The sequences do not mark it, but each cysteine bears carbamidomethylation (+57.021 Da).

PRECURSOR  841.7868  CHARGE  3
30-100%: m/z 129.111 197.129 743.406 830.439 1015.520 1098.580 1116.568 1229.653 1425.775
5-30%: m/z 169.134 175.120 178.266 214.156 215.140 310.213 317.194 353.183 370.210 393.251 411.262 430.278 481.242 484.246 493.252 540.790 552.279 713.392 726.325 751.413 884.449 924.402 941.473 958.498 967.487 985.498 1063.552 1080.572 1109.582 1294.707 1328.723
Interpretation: QLGAQASIDTLPVITGQSPTDIAAR, high, 99%
Modified residues: none; Molecular formula: C108H183N31O38; Theoretical neutral mass: 2522.3340 Da; Error: +1.8 ppm; Matched intensity: 86%; Bonds covered: 14 of 24; Taxon: Rhizobium etli; Residues the ladder does not order: Q1-A4, Q5-D9, P19-D21
Fragment ions:
y1	175.120
y3	317.194
y4	430.278
y7	743.406
y8	830.439
y9	958.498
y10	1015.520
y11	1116.568
y12	1229.653
y13	1328.723
y14	1425.775
y14++	713.392
b4	370.210
b9	884.449
b10	985.498
b11	1098.580
b13	1294.707
y9-NH3	941.473
b4-NH3	353.183
b5-NH3	481.242
b6-NH3	552.279
b8-H2O	751.413
b10-H2O	967.487
b11-H2O	1080.572
a2	214.156
internal PV-CO	169.134
internal PV	197.129
internal TL	215.140
internal LPV	310.213
internal TLPV	411.262

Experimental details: The material is from Rhizobium etli CFN 42. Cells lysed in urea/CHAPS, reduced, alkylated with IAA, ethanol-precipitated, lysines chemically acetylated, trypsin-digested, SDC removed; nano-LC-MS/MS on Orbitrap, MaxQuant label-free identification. The sample: strain: CFN42; material: free-living cells; setting: free-living culture; time: 6 h growth; medium: minimal medium with ammonium chloride and succinate. Cleaved with trypsin. The measurements used LTQ as the mass spectrometer and HCD for fragmentation.